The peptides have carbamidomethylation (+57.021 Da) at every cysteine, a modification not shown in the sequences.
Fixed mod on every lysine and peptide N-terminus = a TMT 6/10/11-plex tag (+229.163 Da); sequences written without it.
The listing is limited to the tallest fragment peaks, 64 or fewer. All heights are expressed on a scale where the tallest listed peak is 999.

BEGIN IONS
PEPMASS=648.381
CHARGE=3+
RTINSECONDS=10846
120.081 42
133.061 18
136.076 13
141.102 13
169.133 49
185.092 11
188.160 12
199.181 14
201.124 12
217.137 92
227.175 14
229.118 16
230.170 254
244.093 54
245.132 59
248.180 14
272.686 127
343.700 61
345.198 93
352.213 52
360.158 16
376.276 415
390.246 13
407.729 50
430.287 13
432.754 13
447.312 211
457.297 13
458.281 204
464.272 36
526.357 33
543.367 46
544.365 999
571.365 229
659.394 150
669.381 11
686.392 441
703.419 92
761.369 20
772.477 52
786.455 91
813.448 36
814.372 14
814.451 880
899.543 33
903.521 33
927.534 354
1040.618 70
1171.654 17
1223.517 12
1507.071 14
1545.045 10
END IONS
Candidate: DLLDQILMLDPAK (99%)
PTMs: only the fixed ones | Matched intensity: 89% | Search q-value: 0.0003 | Taxon: Homo sapiens | Neutral mass: 1942.121 Da | Stretches of unproven order: none
Fragment assignments: [(199.181, "internal-LL-CO"), (201.124, "internal-LD-CO"), (217.137, "internal-LM-CO"), (227.175, "internal-LL"), (229.118, "internal-LD"), (230.170, "tag ion"), (244.093, "internal-DQ"), (245.132, "internal-LM"), (272.686, "y3 2+"), (345.198, "b1"), (360.158, "internal-MLD"), (376.276, "y1"), (430.287, "a2"), (447.312, "y2"), (458.281, "b2"), (526.357, "y3-H2O"), (543.367, "a3"), (544.365, "y3"), (571.365, "b3"), (659.394, "y4"), (686.392, "b4"), (772.477, "y5"), (786.455, "a5"), (814.451, "b5"), (899.543, "a6"), (903.521, "y6"), (927.534, "b6"), (1040.618, "b7"), (1171.654, "b8")]

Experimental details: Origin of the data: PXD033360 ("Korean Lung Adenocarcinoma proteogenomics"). Sample: Homo sapiens. Digestion: trypsin. Spectra were recorded on Q Exactive using HCD fragmentation.